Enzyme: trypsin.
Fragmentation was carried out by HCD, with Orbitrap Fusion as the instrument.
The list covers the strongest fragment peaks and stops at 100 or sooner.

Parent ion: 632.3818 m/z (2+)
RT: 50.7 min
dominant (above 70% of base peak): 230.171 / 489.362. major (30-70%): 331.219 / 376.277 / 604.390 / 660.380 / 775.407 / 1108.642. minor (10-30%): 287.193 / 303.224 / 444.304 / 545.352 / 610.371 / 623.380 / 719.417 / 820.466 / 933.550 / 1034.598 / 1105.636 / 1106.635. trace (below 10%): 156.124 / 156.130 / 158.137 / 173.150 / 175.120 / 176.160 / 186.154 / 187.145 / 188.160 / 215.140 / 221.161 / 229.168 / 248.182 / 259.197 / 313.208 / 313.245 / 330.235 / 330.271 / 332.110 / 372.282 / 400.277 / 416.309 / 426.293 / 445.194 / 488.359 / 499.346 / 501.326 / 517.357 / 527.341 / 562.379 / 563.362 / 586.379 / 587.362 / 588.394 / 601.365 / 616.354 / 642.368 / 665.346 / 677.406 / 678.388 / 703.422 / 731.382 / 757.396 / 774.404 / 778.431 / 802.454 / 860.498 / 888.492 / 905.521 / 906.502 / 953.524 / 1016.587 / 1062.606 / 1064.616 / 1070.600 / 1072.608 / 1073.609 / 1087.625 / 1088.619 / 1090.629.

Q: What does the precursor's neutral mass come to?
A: First m/z − 1.00728, then × 2: 1262.749 Da.

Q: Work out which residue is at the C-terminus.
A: It is lysine (K).

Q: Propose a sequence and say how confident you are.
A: (+229.16)-TLTDDLK(+229.16) 0.99

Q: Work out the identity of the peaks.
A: y1 +K(+229.16) (376.277); y2 +L (489.362); y3 +D (604.390); y4 +D (719.417); y5 +T (820.466); y6 +L (933.550); b1 +(+229.16)-T (331.219); b2 +L (444.304); b3 +T (545.352); b4 +D (660.380); b5 +D (775.407); b6 +L (888.492); y3-H2O (586.379); y3-NH3 (587.362); y5-H2O (802.454); b2-H2O (426.293); b3-H2O (527.341); b4-H2O (642.368); b5-H2O (757.396); a1 (303.224); a2 (416.309); a3 (517.357); a6 (860.498); precursor-H2O²⁺ (623.380); LT-CO internal (187.145); LT internal (215.140); TDD internal (332.110); LTDD internal (445.194); whole tag (230.171)

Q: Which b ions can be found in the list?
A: b1, b2, b3, b4, b5 and b6.

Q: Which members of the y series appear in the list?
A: y1, y2, y3, y4, y5 and y6.